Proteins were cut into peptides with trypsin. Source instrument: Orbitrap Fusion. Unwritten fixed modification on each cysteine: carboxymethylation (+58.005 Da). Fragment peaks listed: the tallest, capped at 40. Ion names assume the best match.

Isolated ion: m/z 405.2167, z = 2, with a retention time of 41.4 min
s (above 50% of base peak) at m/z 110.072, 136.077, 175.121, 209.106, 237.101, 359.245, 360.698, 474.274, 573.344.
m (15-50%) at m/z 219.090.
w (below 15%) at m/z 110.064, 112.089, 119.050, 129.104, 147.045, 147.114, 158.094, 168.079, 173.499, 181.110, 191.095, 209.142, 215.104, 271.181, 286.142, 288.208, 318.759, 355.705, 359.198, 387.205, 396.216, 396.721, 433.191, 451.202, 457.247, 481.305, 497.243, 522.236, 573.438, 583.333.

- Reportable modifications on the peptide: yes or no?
  Yes, the peptide is modified: formylation on the N-terminus.

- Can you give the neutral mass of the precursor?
  808.419 Da, obtained as 2 × (m/z − 1.00728).

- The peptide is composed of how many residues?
  Its length is 7 residues.

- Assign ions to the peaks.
  110.072 is imm(H), 112.089 is imm(R-NH3), 158.094 is y1-NH3, 175.121 is y1, 209.106 is a2, 215.104 is internal VD, 219.090 is b2-H2O, 237.101 is b2, 271.181 is y2-NH3, 286.142 is internal VDA, 288.208 is y2, 355.705 is y6^2, 359.245 is y3, 396.216 is parent-H2O^2, 433.191 is b4-H2O, 451.202 is b4, 457.247 is y4-NH3, 474.274 is y4, 522.236 is b5, 573.344 is y5

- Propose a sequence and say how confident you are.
  1. [+27.9949]-AHVDALR (0.90)

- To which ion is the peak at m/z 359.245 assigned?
  m/z 359.245: y3, the last 3 residues (ALR), charge 1+.